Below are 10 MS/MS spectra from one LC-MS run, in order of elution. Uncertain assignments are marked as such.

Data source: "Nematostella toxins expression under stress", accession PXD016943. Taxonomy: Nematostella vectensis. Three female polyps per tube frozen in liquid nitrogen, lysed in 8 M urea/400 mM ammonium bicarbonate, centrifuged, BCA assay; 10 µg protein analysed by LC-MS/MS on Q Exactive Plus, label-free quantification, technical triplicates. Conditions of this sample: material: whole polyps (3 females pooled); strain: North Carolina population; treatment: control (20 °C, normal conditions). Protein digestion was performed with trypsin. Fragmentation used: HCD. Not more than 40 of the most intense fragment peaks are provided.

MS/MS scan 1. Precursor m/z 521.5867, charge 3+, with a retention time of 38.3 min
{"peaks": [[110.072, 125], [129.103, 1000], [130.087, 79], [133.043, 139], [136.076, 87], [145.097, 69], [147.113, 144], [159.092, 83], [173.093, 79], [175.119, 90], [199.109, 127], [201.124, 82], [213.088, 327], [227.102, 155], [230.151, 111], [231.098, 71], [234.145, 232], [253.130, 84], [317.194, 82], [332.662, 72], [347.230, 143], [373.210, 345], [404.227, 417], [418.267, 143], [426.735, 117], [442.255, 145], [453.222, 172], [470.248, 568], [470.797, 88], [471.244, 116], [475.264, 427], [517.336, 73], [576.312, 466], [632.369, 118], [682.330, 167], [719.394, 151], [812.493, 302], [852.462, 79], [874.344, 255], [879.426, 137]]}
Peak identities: 129.103 [y1-H2O], 130.087 [y1-NH3], 133.043 [Imm-C(cam)], 147.113 [y1], 201.124 [y4-NH3^2+], 234.145 [y2], 332.662 [b6-H2O^2+], 347.230 [y3], 418.267 [y4], 442.255 [a4], 453.222 [b4-NH3], 470.248 [b4], 517.336 [y5], 632.369 [y6], 682.330 [b6], 719.394 [y7], 879.426 [y8]
Putative peptide: QRGQPDC[+57.0215]SDVALSK at M+2 (confidence 90%)
PTMs: carbamidomethylation on C7; Formula: C62H105N21O24S; Backbone bonds with an ion: 9 of 13

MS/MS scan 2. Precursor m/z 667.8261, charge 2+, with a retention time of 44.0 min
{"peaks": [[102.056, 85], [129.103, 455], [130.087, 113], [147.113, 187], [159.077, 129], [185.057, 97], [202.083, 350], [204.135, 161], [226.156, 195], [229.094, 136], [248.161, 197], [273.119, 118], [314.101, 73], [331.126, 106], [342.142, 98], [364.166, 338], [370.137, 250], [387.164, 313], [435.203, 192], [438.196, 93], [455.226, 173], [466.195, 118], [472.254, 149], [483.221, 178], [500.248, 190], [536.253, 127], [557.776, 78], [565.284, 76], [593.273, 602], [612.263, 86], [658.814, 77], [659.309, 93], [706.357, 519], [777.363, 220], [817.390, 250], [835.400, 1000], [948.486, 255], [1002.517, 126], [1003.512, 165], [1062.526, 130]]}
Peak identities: 102.056 [Imm-E], 129.103 [y1-H2O], 130.087 [y1-NH3], 147.113 [y1], 159.077 [b2], 204.135 [y2], 229.094 [internal NN], 273.119 [b3], 364.166 [y3], 370.137 [b4-NH3], 387.164 [b4], 435.203 [y4], 472.254 [a5], 483.221 [b5-NH3], 500.248 [b5], 536.253 [y5], 593.273 [y6], 612.263 [b6-NH3], 658.814 [p-H2O^2+], 659.309 [p-NH3^2+], 706.357 [y7], 817.390 [y8-H2O], 835.400 [y8], 948.486 [y9], 1062.526 [y10]
Putative peptide: TGNNIELGTAC[+57.0215]GK (confidence 99%)
PTMs: carbamidomethylation on C11; Formula: C53H91N17O21S; Backbone bonds with an ion: 11 of 12

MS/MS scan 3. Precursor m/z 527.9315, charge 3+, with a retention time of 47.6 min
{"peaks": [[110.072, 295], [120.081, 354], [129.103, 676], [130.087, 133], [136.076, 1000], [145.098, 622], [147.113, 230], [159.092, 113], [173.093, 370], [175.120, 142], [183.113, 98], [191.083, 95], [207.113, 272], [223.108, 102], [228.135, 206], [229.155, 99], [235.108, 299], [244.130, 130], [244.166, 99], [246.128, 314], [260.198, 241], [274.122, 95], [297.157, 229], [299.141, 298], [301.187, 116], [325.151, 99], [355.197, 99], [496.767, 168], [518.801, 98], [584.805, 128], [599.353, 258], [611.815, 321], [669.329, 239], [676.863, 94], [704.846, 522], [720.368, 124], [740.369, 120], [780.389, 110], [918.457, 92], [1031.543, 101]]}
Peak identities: 120.081 [Imm-F], 145.098 [a2], 173.093 [b2], 175.120 [y1], 244.130 [b3], 496.767 [y9^2+], 611.815 [y11^2+], 669.329 [y12^2+], 704.846 [y13^2+], 740.369 [y14^2+]
Putative peptide: TAADTEGFLSAGERR at M+1 (confidence 90%)
PTMs: none; Formula: C65H105N21O25; Backbone bonds with an ion: 6 of 14

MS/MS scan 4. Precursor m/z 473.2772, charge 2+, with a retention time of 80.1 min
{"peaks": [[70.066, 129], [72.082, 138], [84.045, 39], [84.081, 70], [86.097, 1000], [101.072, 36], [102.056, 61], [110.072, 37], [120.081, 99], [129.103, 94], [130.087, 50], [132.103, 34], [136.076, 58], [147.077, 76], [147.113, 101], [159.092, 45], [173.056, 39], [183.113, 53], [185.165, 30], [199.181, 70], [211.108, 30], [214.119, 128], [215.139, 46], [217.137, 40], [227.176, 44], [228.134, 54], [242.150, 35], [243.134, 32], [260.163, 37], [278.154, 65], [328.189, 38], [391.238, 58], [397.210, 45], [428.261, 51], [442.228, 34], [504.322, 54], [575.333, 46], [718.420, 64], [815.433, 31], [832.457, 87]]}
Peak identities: 72.082 [Imm-V], 84.081 [Imm-K-NH3], 86.097 [Imm-L/I], 129.103 [y1-H2O], 130.087 [y1-NH3], 147.113 [y1], 199.181 [internal LL-CO], 211.108 [b2-NH3], 227.176 [internal LL], 228.134 [b2], 278.154 [y2], 328.189 [internal DVL], 391.238 [y3], 442.228 [b4], 504.322 [y4], 718.420 [y6], 815.433 [y7-NH3], 832.457 [y7]
Putative peptide: LNDVLLMK (confidence 99%)
PTMs: none; Formula: C42H76N10O12S; Backbone bonds with an ion: 6 of 7

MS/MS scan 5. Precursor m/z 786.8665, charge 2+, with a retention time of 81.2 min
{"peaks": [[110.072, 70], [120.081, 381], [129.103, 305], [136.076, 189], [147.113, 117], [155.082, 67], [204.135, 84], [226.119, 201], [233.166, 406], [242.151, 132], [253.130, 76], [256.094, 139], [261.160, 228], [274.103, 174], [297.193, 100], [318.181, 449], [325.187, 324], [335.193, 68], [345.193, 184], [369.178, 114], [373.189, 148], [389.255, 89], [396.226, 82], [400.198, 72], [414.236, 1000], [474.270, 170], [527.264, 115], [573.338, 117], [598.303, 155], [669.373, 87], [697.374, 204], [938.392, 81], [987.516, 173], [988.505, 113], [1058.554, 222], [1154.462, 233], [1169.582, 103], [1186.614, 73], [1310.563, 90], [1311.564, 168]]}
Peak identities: 120.081 [Imm-F], 129.103 [y1-H2O], 147.113 [y1], 233.166 [a2], 261.160 [b2], 318.181 [b3], 335.193 [y3], 938.392 [y8], 1154.462 [y10], 1310.563 [y12], 1311.564 [y12 isotope]
Putative peptide: LFGVSENQMDDSTK at M+2 (confidence 90%)
PTMs: none; Formula: C65H103N17O26S; Backbone bonds with an ion: 6 of 13

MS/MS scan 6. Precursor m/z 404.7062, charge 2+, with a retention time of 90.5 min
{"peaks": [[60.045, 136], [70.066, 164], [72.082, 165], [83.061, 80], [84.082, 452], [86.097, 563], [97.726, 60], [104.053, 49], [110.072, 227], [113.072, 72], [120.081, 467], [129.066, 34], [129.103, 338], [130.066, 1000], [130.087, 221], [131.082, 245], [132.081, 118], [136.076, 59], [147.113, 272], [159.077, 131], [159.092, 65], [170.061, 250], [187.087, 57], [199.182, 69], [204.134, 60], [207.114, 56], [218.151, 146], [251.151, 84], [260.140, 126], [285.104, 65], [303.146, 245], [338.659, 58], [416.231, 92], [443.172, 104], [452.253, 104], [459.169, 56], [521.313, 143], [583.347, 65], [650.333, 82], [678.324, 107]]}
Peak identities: -
Putative peptide: unidentified

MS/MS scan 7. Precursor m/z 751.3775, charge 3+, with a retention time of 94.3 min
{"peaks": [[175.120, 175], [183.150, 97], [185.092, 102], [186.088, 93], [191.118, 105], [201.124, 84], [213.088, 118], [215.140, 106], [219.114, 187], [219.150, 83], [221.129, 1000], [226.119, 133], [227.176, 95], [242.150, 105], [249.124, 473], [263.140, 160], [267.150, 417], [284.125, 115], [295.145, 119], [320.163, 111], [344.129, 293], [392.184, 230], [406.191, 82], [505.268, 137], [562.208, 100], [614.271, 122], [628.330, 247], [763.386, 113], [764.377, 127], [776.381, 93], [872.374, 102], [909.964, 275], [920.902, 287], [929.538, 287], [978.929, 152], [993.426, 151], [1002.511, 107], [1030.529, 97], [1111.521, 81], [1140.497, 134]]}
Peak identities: 221.129 [a2], 249.124 [b2], 284.125 [internal PAD], 320.163 [b3], 909.964 [y16^2+], 929.538 [y8], 1002.511 [y18^2+]
Putative peptide: TFANPADYDSIQPEDKLSLK (confidence 60%) / something unlisted (confidence 40%)

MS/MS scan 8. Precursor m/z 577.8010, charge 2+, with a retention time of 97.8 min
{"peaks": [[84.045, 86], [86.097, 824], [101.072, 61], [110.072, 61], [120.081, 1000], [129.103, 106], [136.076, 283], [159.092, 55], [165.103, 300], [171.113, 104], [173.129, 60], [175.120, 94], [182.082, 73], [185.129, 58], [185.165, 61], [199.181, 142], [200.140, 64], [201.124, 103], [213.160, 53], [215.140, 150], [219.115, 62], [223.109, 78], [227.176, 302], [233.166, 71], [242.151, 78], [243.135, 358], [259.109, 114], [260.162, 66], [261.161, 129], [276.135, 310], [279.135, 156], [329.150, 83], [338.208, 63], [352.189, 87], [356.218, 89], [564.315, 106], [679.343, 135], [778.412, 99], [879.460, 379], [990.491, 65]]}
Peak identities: 84.045 [Imm-E-H2O], 86.097 [Imm-L/I], 101.072 [Imm-Q], 120.081 [Imm-F], 173.129 [internal TV-CO], 175.120 [y1], 201.124 [internal TV], 233.166 [internal LF-CO], 259.109 [b2-NH3], 261.161 [internal LF], 276.135 [b2], 564.315 [y4], 679.343 [y5], 778.412 [y6], 879.460 [y7], 990.491 [y8-NH3]
Putative peptide: FQTVDLFER (confidence 99%)
PTMs: none; Formula: C53H79N13O16; Backbone bonds with an ion: 5 of 8

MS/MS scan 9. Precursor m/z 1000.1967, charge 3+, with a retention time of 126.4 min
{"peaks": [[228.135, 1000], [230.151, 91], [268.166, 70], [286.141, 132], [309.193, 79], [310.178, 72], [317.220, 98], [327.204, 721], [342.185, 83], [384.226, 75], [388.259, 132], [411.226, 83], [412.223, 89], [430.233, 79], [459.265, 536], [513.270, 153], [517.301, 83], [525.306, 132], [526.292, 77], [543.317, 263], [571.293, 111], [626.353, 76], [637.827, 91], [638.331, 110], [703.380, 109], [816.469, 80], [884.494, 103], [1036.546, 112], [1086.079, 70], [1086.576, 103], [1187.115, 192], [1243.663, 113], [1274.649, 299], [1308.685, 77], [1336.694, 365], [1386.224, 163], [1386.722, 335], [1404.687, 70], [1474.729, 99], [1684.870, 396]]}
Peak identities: 228.135 [b2], 230.151 [internal TK], 286.141 [internal VGE], 309.193 [b3-H2O], 310.178 [b3-NH3], 317.220 [y3], 327.204 [b3], 384.226 [b4], 388.259 [y4], 411.226 [internal PIAE], 513.270 [b5], 517.301 [y5], 626.353 [b6], 637.827 [y11^2+], 638.331 [y11^2+ isotope], 703.380 [y6], 816.469 [y7], 1036.546 [y19^2+], 1086.079 [y20^2+], 1086.576 [y20^2+ isotope], 1187.115 [y22^2+], 1243.663 [y23^2+], 1274.649 [y11], 1336.694 [y25^2+], 1386.224 [y26^2+], 1386.722 [y26^2+ isotope], 1474.729 [y13], 1684.870 [y15]
Putative peptide: NLVGEISDVGTTKPIAEPTEMLWEAGIK (confidence 99%)
PTMs: none; Formula: C133H216N32O44S; Backbone bonds with an ion: 15 of 27

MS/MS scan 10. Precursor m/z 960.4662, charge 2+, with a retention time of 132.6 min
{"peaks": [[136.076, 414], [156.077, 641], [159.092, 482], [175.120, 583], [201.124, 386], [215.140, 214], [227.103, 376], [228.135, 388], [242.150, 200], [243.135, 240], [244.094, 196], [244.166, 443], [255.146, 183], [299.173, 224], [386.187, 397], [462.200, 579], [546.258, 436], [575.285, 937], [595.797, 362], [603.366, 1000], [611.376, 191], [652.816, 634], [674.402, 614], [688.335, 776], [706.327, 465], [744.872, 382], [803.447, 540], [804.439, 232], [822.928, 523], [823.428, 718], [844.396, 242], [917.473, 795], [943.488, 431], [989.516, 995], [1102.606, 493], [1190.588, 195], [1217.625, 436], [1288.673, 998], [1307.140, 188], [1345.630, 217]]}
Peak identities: 159.092 [Imm-W], 175.120 [y1], 603.366 [y5], 674.402 [y6], 803.447 [y7], 989.516 [y8], 1102.606 [y9], 1217.625 [y10], 1288.673 [y11]
Putative peptide: SGSGEDVADLWEAPFAIR (confidence 90%)
PTMs: none; Formula: C85H126N22O29; Backbone bonds with an ion: 8 of 17